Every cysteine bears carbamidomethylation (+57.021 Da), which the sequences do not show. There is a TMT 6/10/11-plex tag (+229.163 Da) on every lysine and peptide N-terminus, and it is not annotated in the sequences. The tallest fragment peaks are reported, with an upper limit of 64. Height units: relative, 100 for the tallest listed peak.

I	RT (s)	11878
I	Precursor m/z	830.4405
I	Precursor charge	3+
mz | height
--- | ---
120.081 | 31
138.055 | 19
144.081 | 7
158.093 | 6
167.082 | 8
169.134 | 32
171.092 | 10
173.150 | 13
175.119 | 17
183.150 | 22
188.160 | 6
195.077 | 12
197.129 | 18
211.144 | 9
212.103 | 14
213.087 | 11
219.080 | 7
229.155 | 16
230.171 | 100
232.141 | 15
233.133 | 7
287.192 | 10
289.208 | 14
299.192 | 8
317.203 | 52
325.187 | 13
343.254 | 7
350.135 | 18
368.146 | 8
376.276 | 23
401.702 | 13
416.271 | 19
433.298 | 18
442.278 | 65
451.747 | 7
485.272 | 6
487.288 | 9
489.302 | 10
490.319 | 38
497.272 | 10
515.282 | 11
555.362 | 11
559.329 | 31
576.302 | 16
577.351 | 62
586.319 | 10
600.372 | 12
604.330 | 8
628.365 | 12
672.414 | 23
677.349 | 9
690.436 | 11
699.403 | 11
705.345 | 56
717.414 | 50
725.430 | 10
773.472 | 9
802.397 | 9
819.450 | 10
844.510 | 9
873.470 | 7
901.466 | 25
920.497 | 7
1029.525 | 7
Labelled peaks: 175.119 -> y1 +R, 232.141 -> y2 +G, 442.278 -> y4 +PI, 555.362 -> y5 +I, 317.203 -> b1 +S, 416.271 -> b2 +V, 576.302 -> b3 +C, 705.345 -> b4 +E, 802.397 -> b5 +P, 901.466 -> b6 +V, 1029.525 -> b7 +Q, 158.093 -> y1-17, 725.430 -> y7-64, 289.208 -> a1, 677.349 -> a4, 873.470 -> a6, 325.187 -> internal PVQ, 230.171 -> tag ion
Leading candidate: SVCEPVQTGITAIDSM[Oxidation]IPIGR
Estimated confidence: confident
Other contenders: none
Formula: C103[13C]4H182N27[15N]O35S2 | Calculated mass: 2488.2868 Da | Mass error: +5.2 ppm | Intensity explained: 39% | Backbone bonds with an ion: 11 of 20 | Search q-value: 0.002 | Protein's organism: Emiliania huxleyi | Precursor neutral mass: 2488.300 Da | Residues whose order the peaks leave open: T8-M16, P18-I19

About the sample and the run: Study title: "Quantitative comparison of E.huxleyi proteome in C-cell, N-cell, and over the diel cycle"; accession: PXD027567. Sample from Emiliania huxleyi. Protein digestion was performed with trypsin. Mass spectrometer: Q Exactive HF. Fragmentation method: HCD.